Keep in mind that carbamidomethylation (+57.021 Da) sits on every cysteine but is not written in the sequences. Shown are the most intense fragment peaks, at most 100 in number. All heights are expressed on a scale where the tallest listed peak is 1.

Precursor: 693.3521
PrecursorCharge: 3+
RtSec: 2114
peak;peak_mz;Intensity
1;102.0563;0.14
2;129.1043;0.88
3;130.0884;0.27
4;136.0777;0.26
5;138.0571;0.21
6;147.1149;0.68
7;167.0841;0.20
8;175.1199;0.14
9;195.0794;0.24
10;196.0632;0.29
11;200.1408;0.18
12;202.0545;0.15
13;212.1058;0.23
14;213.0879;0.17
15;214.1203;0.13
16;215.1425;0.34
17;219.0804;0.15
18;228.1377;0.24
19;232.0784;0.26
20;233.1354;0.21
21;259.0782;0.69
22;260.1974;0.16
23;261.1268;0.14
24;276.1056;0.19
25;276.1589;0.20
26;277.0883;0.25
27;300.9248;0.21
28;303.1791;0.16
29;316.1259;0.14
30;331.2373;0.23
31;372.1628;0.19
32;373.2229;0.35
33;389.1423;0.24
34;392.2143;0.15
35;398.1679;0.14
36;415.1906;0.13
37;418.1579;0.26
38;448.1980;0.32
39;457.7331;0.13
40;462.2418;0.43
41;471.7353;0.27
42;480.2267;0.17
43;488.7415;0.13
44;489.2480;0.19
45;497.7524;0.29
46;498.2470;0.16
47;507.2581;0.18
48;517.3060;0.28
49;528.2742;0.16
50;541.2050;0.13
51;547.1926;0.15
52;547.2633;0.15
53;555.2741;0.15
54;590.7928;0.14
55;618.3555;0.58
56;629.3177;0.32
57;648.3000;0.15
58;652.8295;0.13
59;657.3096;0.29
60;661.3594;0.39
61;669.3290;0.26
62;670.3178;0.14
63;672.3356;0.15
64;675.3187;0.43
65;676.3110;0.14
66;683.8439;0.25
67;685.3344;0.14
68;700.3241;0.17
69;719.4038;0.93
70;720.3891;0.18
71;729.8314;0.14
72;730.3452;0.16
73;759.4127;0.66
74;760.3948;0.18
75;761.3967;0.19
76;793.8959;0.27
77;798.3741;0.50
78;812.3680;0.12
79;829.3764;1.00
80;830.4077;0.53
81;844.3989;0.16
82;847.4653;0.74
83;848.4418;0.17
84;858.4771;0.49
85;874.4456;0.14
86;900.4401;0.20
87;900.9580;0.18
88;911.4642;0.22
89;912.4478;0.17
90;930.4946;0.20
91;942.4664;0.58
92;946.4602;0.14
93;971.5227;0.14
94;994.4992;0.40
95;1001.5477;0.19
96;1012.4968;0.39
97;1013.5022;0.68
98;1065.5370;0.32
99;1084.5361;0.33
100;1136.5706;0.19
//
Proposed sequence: AKENADAEIAAM(ox)QTTGEAIK (99%)
PTMs: oxidation on M12
Calculated monoisotopic mass: 2076.9997 Da
Error: +16.7 ppm
Share of listed intensity explained: 39%
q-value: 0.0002
Taxon: Brochothrix thermosphacta
Residues the ladder does not order: A1-K2, E3-A7, G16-E17
Matched peaks: immonium E 102.0563 | y1-18 129.1043 | y1-17 130.0884 | y1 147.1149 | b2 200.1408 | y2 260.1974 | y3 331.2373 | b8^2 415.1906 | b9^2 471.7353 | y9-18^2 488.7415 | y9-17^2 489.2480 | y9^2 497.7524 | b10-18^2 498.2470 | b10^2 507.2581 | y5 517.3060 | y6 618.3555 | a7 672.3356 | b7 700.3241 | y7 719.4038 | b8 829.3764 | y8 847.4653 | y9-64 930.4946 | b9 942.4664 | y9 994.4992 | b10 1013.5022 | y10 1065.5370 | b11 1084.5361 | y11 1136.5706

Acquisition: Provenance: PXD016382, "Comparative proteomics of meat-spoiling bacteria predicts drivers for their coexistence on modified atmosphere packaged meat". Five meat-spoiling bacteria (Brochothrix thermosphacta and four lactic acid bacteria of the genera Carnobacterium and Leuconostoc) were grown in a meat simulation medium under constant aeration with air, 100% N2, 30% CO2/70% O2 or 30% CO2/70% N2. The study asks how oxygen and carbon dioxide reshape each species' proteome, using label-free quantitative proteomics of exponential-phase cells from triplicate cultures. Digest: trypsin. Spectra from Q Exactive HF-X, fragmentation method HCD.